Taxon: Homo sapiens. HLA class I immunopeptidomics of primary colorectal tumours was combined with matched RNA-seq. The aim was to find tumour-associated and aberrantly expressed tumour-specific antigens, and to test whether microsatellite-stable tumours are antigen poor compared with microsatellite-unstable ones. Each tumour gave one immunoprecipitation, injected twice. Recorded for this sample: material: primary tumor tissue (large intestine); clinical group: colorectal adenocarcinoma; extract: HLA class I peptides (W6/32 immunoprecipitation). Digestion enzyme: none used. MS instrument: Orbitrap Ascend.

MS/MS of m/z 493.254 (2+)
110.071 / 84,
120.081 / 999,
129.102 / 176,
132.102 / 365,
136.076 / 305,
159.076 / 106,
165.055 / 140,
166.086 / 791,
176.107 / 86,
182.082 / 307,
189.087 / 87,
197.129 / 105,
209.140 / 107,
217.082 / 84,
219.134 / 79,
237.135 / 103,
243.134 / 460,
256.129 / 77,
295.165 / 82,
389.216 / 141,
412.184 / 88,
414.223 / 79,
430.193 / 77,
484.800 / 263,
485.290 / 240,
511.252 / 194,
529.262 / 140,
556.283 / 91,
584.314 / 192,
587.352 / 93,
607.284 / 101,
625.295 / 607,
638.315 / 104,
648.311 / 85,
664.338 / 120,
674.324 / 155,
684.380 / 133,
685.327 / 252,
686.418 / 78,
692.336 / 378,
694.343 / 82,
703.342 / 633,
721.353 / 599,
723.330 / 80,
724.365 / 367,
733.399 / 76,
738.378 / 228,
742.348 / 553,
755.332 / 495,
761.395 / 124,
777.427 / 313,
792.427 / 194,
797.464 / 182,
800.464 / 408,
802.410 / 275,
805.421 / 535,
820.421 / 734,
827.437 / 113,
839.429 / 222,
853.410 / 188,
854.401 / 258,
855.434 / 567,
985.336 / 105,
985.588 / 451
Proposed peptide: KYPASSSVF
Certainty: 99%
Competing matches: -
Matched intensity: 32% | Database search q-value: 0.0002 | Taxon: Homo sapiens | Observed mass: 984.493 Da | Stretches of unproven order: K1-Y2, A4-S7
Fragment annotation:
mz,ion
120.081,imm. F
136.076,imm. Y
166.086,y1
256.129,int PAS
389.216,b3
430.193,int PASSS
529.262,int PASSSV
694.343,y7
703.342,b7-H2O
721.353,b7
792.427,a8
802.410,b8-H2O
820.421,b8
Probably mixed in: GENVRGELL, 2+, precursor 493.77. Ions: y1 132.102, b5 556.283, y5 587.352, y6 686.418, b7 742.348, y7 800.464, b8 855.434